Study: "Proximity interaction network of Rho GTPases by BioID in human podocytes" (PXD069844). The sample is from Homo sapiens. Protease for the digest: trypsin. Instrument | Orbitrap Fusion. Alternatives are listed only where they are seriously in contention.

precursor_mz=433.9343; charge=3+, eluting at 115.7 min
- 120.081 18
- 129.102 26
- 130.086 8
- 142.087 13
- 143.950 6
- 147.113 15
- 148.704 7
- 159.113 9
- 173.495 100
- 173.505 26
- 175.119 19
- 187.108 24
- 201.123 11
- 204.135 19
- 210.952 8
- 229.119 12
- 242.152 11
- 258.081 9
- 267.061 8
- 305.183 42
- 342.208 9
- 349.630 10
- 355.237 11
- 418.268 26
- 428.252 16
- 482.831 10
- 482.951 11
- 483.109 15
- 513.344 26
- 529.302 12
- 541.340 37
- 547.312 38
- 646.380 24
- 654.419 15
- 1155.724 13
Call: K(+58.01)LAGILVELTGK
Reliability: 70%
Alternative assignments: something unlisted 30%
Neutral mass: 1298.781 Da
Peaks accounted for:
ion	m/z
y3	305.183
y5	547.312
b5	541.340
y4	418.268
a5	513.344
y1-H2O	129.102
y6	646.380
y2-NH3	187.108
y2	204.135
b4	428.252
y1	147.113
b6	654.419
b2-NH3 2+	142.087
y5-H2O	529.302
internal-VE	229.119
internal-LAG	242.152
internal-LAGI	355.237
y4-NH3 2+	201.123
a1	159.113
y1-NH3	130.086